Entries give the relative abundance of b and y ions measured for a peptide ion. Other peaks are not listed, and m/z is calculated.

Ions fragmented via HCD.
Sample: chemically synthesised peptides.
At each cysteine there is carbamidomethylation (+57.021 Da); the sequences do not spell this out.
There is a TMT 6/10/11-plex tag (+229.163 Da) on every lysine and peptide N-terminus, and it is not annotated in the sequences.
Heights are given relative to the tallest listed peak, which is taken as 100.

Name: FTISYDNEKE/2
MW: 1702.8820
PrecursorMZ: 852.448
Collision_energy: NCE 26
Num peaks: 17
377.239 67 b1
478.286 55 b2
505.318 43 y2
591.370 54 b3
634.361 12 y3
678.402 32 b4
748.404 100 y4
778.922 75 b9++
841.466 13 b5
863.431 28 y5
956.493 77 b6
1026.494 23 y6
1070.536 8 b7
1113.526 61 y7
1199.578 19 b8
1226.610 24 y8
1327.658 41 y9

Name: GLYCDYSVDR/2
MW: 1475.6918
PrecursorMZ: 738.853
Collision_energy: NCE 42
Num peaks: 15
175.119 100 y1
287.192 35 b1
290.146 11 y2
389.214 3 y3
400.276 37 b2
476.246 7 y4
563.339 22 b3
639.310 42 y5
723.370 6 b4
754.337 3 y6
838.397 39 b5
914.367 3 y7
1001.460 5 b6
1077.431 3 y8
1088.492 3 b7

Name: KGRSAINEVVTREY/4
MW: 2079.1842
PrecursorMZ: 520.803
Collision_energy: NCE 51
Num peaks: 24
182.081 26 y1
267.522 47 b3+++
294.218 11 b1++
296.532 30 b4+++
311.124 7 y2
320.211 22 b5+++
322.728 12 b2++
357.906 7 b6+++
395.920 47 b7+++
400.779 14 b3++
438.935 39 b8+++
444.295 24 b4++
467.225 28 y3
471.957 5 b9+++
479.814 50 b5++
536.356 25 b6++
568.273 80 y4
593.377 80 b7++
657.898 54 b8++
667.341 100 y5
707.433 4 b9++
766.409 32 y6
895.452 8 y7
1009.495 5 y8

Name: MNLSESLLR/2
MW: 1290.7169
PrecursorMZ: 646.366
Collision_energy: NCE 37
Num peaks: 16
175.119 100 y1
288.203 7 y2
361.211 29 b1
401.287 5 y3
475.254 27 b2
488.319 44 y4
588.338 31 b3
617.362 5 y5
675.370 22 b4
704.394 19 y6
804.412 53 b5
817.478 14 y7
891.444 80 b6
931.521 41 y8
1004.528 44 b7
1117.612 23 b8

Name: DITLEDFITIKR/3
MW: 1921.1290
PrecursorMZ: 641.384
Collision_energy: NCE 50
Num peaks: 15
175.119 47 y1
345.197 100 b1
458.281 39 b2
503.834 5 y6++
532.377 5 y2
559.329 55 b3
561.348 2 y7++
645.461 3 y3
672.413 23 b4
746.509 6 y4
801.456 14 b5
916.482 45 b6
1006.661 5 y6
1063.551 5 b7
1121.688 2 y7